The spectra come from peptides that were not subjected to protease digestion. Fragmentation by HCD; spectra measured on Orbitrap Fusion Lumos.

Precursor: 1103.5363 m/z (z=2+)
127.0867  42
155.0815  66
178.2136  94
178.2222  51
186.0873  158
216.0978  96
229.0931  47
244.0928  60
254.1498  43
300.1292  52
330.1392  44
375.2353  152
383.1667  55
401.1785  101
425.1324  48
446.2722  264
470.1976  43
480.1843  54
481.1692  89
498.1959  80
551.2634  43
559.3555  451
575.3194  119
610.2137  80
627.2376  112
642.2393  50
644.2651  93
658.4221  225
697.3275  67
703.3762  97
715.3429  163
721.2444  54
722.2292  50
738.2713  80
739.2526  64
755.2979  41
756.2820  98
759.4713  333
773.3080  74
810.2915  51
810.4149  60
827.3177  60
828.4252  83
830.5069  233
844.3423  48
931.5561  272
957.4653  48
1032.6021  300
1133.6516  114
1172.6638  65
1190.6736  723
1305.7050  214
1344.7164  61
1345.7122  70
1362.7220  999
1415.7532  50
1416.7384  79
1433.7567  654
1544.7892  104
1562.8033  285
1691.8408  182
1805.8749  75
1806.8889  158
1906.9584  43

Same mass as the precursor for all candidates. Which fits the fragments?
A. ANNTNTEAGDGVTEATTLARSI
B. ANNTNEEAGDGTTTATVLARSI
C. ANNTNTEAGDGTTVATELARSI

B
Looking at matched b and y ions, we get 9 for A, 22 for B and 9 for C.

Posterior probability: 0.99
Explained peaks:
1362.7220 → y14
1190.6736 → y12
1433.7567 → y15
559.3555 → y5
759.4713 → y7
1032.6021 → y10
1562.8033 → y16
931.5561 → y9
446.2722 → y4
830.5069 → y8
658.4221 → y6
1305.7050 → y13
1691.8408 → y17
1806.8889 → y18 isotope
186.0873 → b2
375.2353 → y3
1133.6516 → y11
627.2376 → b6-NH3
1544.7892 → y16-H2O
401.1785 → b4
756.2820 → b7-NH3
216.0978 → int. NT
644.2651 → b6
498.1959 → b5-NH3
1416.7384 → y15-NH3
1805.8749 → y18
773.3080 → b7
1345.7122 → y14-H2O isotope
1172.6638 → y12-H2O
1344.7164 → y14-H2O
827.3177 → b8-NH3
244.0928 → int. NE
383.1667 → b4-H2O
300.1292 → b3
1415.7532 → y15-H2O
844.3423 → b8
229.0931 → int. NN
330.1392 → int. NNT
755.2979 → b7-H2O